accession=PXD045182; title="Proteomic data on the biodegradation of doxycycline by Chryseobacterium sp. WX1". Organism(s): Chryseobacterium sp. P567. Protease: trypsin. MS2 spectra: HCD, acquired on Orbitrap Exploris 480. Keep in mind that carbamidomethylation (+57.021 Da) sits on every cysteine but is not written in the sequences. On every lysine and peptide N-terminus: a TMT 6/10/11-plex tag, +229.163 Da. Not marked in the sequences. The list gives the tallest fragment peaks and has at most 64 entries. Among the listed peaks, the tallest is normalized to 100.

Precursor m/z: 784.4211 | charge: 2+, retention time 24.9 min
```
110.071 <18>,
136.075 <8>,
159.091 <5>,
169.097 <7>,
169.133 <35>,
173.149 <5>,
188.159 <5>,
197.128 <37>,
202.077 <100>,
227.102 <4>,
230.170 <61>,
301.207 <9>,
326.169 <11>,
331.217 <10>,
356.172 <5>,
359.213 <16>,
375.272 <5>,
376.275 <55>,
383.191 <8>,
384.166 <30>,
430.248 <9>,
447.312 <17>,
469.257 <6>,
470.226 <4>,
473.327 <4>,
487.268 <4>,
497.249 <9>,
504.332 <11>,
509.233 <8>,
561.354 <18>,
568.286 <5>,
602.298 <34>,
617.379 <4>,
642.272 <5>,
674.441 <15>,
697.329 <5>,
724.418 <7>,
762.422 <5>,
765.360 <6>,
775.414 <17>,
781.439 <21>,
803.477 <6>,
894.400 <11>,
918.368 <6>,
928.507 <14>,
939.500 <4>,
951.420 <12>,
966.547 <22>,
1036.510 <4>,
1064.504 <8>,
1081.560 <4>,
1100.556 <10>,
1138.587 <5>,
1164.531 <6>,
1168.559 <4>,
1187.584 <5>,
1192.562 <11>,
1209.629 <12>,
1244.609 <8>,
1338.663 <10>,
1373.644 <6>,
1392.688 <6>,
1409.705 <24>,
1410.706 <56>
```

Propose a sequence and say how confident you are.
  EAGDYEGLQK, very strong

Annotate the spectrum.
230.170 is intact tag | 376.275 is y1 | 602.298 is b4 | 966.547 is y6 | 775.414 is precursor-H2O++ | 359.213 is b1 | 674.441 is y4 | 1209.629 is y9 | 951.420 is b7 | 1192.562 is b9 | 894.400 is b6 | 504.332 is y2 | 331.217 is a1 | 430.248 is b2 | 1064.504 is b8 | 136.075 is imm. Y | 803.477 is y5 | 765.360 is b5 | 469.257 is b3-H2O | 1138.587 is y8 | 1081.560 is y7 | 1036.510 is a8 | 487.268 is b3

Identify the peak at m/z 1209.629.
You are looking at y9 at m/z 1209.629, which corresponds to the last 9 residues (AGDYEGLQK), charge 1+.